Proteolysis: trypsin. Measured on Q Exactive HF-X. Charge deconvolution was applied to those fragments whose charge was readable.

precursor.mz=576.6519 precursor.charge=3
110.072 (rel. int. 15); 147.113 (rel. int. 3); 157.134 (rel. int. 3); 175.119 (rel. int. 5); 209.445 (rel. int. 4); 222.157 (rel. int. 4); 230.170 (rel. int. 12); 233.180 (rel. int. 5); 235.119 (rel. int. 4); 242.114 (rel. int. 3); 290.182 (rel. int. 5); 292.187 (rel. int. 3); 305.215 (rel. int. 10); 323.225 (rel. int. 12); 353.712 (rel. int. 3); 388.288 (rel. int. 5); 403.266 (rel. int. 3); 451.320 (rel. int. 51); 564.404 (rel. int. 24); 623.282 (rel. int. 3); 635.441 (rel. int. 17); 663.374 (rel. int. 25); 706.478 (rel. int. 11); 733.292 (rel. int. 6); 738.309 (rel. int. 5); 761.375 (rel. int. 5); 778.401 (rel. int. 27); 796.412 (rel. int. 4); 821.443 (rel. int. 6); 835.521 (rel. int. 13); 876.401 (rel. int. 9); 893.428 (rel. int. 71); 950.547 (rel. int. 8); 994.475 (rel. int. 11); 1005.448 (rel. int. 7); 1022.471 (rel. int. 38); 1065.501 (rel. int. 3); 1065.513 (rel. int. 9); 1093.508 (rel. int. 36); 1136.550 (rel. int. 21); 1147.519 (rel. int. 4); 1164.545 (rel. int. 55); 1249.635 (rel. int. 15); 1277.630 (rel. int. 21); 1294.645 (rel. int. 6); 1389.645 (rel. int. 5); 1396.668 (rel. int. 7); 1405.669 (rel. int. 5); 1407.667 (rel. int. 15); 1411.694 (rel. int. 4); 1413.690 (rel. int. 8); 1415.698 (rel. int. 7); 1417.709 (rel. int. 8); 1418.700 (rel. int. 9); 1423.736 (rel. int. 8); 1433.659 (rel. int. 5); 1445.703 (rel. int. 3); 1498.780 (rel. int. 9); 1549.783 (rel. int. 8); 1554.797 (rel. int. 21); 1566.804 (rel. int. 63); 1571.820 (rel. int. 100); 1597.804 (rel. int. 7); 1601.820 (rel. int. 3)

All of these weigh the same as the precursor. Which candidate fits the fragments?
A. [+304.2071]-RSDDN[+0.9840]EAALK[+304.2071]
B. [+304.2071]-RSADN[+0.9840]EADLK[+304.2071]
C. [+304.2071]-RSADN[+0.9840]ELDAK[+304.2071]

A ([+304.2071]-RSDDN[+0.9840]EAALK[+304.2071]).

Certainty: 0.99
Peak labels:
- tag ion, 305.22
- y1, 451.32
- y2, 564.40
- y3, 635.44
- b3, 663.37
- y4, 706.48
- b4-NH3, 761.38
- b4, 778.40
- y5, 835.52
- b5-NH3, 876.40
- b5, 893.43
- y6, 950.55
- a6, 994.48
- b6-NH3, 1005.45
- b6, 1022.47
- a7, 1065.51
- b7, 1093.51
- a8, 1136.55
- b8-NH3, 1147.52
- b8, 1164.55
- a9, 1249.64
- b9, 1277.63